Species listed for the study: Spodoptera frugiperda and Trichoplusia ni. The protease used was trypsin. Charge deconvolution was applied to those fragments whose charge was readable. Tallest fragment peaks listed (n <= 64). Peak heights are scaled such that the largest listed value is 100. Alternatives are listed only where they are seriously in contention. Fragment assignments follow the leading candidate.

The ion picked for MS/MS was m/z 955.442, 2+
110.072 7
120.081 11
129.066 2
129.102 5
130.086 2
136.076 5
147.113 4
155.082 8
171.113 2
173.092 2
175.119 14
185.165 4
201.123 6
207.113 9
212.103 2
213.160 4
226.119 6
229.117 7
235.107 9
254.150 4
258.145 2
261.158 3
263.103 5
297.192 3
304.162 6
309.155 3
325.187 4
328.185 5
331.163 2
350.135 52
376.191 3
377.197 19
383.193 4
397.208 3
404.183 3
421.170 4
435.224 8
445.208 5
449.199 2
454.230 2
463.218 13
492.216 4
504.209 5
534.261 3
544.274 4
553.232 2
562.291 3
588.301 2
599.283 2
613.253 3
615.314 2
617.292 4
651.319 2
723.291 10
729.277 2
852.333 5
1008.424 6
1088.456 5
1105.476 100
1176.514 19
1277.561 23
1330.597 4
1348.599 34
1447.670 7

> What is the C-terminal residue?
Arginine, symbol R.

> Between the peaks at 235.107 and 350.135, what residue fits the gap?
The gap is 115.028, which matches aspartate (D), residue mass 115.027.

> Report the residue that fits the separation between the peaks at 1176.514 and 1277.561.
The spacing comes out at 101.047. That corresponds to threonine (T), residue mass 101.048.

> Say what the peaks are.
immonium F at 120.081; internal-PG at 155.082; internal-VA at 171.113; internal-AT at 173.092; y1 at 175.119; internal-LV-CO at 185.165; internal-DL-CO at 201.123; a2 at 207.113; internal-LV at 213.160; internal-APG at 226.119; internal-DL at 229.117; b2 at 235.107; internal-PGV at 254.150; internal-FD at 263.103; internal-APGV at 325.187; internal-DLV at 328.185; b3 at 350.135; y3 at 377.197; internal-PGVE at 383.193; a4 at 435.224; b4-H2O at 445.208; internal-PGVEA at 454.230; b4 at 463.218; b5-H2O at 544.274; b5 at 562.291; b6-H2O at 615.314; y6 at 723.291; y7 at 852.333; y9 at 1008.424; y10-NH3 at 1088.456; y10 at 1105.476; y11 at 1176.514; y12 at 1277.561; y13-H2O at 1330.597; y13 at 1348.599; y14 at 1447.670

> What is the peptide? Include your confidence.
SFDLVATAPGVEAC(cam)DMAR
Est. probability: 0.99

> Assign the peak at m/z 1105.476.
At m/z 1105.476: y10, corresponding to the last 10 residues (PGVEACDMAR), charge 1+.